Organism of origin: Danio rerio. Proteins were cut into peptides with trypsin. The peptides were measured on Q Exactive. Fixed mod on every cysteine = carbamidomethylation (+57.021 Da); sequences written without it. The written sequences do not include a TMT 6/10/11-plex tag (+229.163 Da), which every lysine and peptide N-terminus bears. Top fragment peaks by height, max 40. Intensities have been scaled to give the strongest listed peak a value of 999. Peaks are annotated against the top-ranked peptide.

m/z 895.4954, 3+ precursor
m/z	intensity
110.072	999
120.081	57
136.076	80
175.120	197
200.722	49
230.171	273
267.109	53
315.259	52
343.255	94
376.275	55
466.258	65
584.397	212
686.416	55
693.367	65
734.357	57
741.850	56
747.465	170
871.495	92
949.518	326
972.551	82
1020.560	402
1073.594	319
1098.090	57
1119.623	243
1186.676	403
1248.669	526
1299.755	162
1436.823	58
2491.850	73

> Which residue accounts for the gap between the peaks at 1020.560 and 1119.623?
The match is valine (V): gap 99.063, residue mass 99.068.

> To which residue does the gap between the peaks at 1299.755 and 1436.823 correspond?
The gap is 137.068, which matches histidine (H), residue mass 137.059.

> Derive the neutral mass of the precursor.
In daltons, 2683.464, from (m/z − 1.00728) × 3.

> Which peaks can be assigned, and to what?
y(1) +R (175.120); y(6) (686.416); y(8) +GQ (871.495); y(9) +T (972.551); y(10) +T (1073.594); y(11) +L (1186.676); y(12) +L (1299.755); y(13) +H (1436.823); b(1) +L (343.255); b(3) +LQ (584.397); b(4) +Y (747.465); b(6) +SD (949.518); b(7) +A (1020.560); b(8) +V (1119.623); b(9) +E (1248.669); b(10)²⁺ +H (693.367); a(1) (315.259); EH internal (267.109); Imm-H (110.072); Imm-Y (136.076); cleaved tag (230.171)

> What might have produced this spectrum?
LLQYSDAVEHLLTTGQGVILER (prob. 0.99)

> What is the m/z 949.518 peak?
The peak at m/z 949.518 comes from b(6), that is, the first 6 residues (LLQYSD), charge 1+.

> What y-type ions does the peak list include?
y1, y6, y8, y9, y10, y11, y12 and y13.

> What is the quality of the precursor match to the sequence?
Expected m/z 895.4989; deviation -3.9 ppm.

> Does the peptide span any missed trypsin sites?
None present.